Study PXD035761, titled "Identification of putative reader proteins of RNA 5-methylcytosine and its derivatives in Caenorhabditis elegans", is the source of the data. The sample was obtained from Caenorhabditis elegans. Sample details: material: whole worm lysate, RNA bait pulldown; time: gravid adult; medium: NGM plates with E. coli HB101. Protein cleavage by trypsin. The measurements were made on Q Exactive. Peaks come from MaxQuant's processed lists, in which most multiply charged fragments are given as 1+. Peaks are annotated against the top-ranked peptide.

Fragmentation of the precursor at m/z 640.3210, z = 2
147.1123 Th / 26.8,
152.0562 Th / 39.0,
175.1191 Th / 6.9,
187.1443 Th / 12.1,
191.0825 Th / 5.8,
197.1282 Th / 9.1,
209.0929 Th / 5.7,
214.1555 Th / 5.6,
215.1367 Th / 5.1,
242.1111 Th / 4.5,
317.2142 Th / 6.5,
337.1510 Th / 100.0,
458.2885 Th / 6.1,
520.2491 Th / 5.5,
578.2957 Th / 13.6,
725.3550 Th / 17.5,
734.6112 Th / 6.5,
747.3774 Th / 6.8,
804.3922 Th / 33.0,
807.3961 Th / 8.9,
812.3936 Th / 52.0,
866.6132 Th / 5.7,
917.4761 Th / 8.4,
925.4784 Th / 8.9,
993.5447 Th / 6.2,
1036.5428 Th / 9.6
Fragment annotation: 337.1510 is b3-H2O; 812.3936 is y7; 147.1123 is y1; 725.3550 is y6; 578.2957 is y5; 925.4784 is y8; 317.2142 is y3; 209.0929 is b2-H2O
Suggested sequence: EPQLSFC(cam)TGLK - 0.99
Modified residues: carbamidomethylation on C7
Precursor mass error: -0.3 ppm
Explained intensity: 56%
Bond coverage: 6 of 10
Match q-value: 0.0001
Protein match: RNA_ligase domain-containing protein (CELE_ZK287.7, Q23459)
Protein positions: 128-138
Organism: Caenorhabditis elegans